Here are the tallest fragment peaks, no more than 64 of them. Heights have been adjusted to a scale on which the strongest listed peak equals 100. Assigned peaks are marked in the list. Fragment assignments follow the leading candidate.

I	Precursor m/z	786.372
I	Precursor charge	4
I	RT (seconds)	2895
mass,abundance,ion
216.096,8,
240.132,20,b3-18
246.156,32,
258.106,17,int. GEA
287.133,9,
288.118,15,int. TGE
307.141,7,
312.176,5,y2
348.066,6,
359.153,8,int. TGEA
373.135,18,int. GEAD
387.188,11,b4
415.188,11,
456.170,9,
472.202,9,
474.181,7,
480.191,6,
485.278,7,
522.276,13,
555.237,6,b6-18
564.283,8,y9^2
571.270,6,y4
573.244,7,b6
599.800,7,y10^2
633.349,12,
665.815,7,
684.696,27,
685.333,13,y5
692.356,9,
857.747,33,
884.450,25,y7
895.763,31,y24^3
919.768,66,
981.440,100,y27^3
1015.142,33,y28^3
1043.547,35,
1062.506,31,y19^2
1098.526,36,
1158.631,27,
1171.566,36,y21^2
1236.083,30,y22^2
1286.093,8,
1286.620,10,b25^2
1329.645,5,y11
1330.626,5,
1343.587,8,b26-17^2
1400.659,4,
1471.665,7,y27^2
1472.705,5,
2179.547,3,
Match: VTGEADVEFATHEDAVAAMAKDKANMQHR, 99%
Chemical formula: C131H208N40O46S2; Taxon: Mus musculus; Measured neutral mass: 3141.459 Da; Order taken from the database: G3-E4, F9-A10, T11-A18, K21-D22, K23-A24, M26-Q27, H28-R29

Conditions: Source species: Mus musculus. Sample details: material: nuclear extract; extract: GFP-trap immunoprecipitate. Proteolysis was carried out with trypsin. Spectra were recorded on Q Exactive HF-X using HCD fragmentation.